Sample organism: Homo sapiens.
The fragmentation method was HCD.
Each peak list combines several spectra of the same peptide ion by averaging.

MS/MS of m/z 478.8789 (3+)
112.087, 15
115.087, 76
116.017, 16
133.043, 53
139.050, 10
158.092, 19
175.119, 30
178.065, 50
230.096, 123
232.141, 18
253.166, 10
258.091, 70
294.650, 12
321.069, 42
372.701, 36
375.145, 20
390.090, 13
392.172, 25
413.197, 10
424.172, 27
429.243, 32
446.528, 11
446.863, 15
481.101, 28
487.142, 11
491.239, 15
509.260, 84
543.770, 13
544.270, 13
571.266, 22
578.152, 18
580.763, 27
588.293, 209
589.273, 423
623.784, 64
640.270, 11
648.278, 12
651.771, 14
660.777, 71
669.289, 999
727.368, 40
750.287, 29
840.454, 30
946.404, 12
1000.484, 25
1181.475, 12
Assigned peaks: y(1) +R 175.119, y(2) +G 232.141, y(3) +C(+57.02) 392.172, y(4) +V 491.239, y(5) +P 588.293, y(5)^2 294.650, y(6)^2 +R 372.701, y(7)^2 +L 429.243, y(8)^2 +C(+57.02) 509.260, y(9)^2 +C(+57.02) 589.273, y(10)^2 +C(+57.02) 669.289, y(10)^3 446.528, b(2) +PC(+57.02) 258.091, b(4) +C(+57.02)C(+57.02) 578.152, b(6)^2 +LR 424.172, y(1)-NH3 158.092, y(3)-NH3 375.145, y(5)-NH3 571.266, y(6)-NH3 727.368, y(7)-NH3 840.454, y(8)-NH3 1000.484, y(9)-NH3^2 580.763, y(10)-NH3^2 660.777, a(2) 230.096, int C(+57.02)C(+57.02) 321.069, int C(+57.02)C(+57.02)C(+57.02) 481.101, R-NH3 immonium 112.087, C(cam) immonium 133.043, y(10)^3 isotope 446.863
Proposed peptide: PC(+57.02)C(+57.02)C(+57.02)LRPVC(+57.02)GR - high
Explained intensity: 87%; Cleavages seen: 10 of 10